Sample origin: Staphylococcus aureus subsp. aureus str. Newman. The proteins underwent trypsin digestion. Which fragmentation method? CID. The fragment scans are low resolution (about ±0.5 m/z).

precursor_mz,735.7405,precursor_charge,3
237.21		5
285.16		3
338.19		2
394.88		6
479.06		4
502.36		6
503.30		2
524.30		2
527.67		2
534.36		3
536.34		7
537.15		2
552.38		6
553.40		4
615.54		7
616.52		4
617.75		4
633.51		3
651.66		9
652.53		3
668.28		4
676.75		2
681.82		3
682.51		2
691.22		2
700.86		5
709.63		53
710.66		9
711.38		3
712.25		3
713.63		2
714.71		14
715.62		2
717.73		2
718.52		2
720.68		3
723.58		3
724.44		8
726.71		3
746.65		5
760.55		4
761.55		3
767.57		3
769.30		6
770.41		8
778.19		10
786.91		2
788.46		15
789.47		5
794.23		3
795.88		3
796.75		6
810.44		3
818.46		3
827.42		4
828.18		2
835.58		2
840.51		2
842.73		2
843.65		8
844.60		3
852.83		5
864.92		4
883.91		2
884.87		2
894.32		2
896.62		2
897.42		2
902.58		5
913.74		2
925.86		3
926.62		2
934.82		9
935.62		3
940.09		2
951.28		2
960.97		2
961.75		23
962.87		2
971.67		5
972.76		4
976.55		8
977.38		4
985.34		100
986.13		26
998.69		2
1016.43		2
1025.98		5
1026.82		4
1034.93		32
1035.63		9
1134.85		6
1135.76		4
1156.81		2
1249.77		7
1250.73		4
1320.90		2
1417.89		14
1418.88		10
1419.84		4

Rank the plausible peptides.
HVTTIVHPADYQEVLTLLR
Assignment confidence: confident, 99%
Other contenders: -

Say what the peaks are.
502.36 is y(4), 615.54 is y(5), 714.71 is y(6), 843.65 is y(7), 971.67 is y(8), 1134.85 is y(9), 1249.77 is y(10), 1320.90 is y(11), 1417.89 is y(12), 709.63 is y(12)²⁺, 778.19 is y(13)²⁺, 934.82 is y(16)²⁺, 985.34 is y(17)²⁺, 1034.93 is y(18)²⁺, 237.21 is b(2), 552.38 is b(5), 788.46 is b(7), 536.34 is b(10)²⁺, 534.36 is b(5)-H2O, 633.51 is b(6)-H2O, 503.30 is y(4) 13C, 715.62 is y(6) 13C, 789.47 is b(7) 13C, 844.60 is y(7) 13C, 972.76 is y(8) 13C, 1135.76 is y(9) 13C, 1250.73 is y(10) 13C, 1418.88 is y(12) 13C

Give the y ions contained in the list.
y4, y5, y6, y7, y8, y9, y10, y11, y12, y13, y16, y17 and y18.

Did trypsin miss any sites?
No site was missed.

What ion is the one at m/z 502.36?
The peak at m/z 502.36 belongs to y(4), i.e. the last 4 residues (TLLR), charge 1+.